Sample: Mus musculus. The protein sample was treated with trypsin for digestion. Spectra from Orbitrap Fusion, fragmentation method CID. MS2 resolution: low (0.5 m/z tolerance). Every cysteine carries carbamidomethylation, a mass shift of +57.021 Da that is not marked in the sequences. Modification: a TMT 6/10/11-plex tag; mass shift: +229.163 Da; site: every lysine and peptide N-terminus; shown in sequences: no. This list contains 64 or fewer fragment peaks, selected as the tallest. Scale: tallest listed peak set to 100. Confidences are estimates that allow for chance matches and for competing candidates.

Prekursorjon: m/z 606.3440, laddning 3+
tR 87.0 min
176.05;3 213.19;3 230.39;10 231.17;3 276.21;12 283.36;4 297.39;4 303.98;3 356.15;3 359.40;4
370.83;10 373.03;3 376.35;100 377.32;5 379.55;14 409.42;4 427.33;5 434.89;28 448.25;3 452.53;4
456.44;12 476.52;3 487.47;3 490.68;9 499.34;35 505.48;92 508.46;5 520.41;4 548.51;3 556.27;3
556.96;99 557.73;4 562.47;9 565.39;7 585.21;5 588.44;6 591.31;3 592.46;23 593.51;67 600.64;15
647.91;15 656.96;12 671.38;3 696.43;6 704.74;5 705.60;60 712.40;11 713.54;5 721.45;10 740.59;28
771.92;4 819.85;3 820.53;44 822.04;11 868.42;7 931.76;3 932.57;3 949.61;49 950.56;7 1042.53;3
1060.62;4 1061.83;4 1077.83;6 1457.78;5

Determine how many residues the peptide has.
11 residues.

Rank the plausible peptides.
LLHFQEDVTEK (confident)

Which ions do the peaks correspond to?
y1 at 376.35 | y2 at 505.48 | y3²⁺ at 303.98 | y4 at 705.60 | y5 at 820.53 | y6 at 949.61 | b2 at 456.44 | b3 at 593.51 | b3²⁺ at 297.39 | b4 at 740.59 | b4²⁺ at 370.83 | b5²⁺ at 434.89 | b6²⁺ at 499.34 | b7²⁺ at 556.96 | b9²⁺ at 656.96 | b10²⁺ at 721.45 | y1-NH3 at 359.40 | y2-H2O at 487.47 | y3-H2O at 588.44 | y7-NH3 at 1060.62 | b9-H2O²⁺ at 647.91 | b10-H2O²⁺ at 712.40 | b6-H2O²⁺ or b6-NH3²⁺ at 490.68 | p-H2O³⁺ at 600.64 | y1 iso1 at 377.32 | y6 iso1 at 950.56

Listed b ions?
b2, b3, b4, b5, b6, b7, b9 and b10.

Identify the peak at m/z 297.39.
m/z 297.39 is labelled b3²⁺, which refers to the first 3 residues (LLH), charge 2+.

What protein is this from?
Myosin light chain kinase 3 (Mylk3, Q3UIZ8), residues 42 to 52.

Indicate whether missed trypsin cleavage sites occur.
No, none.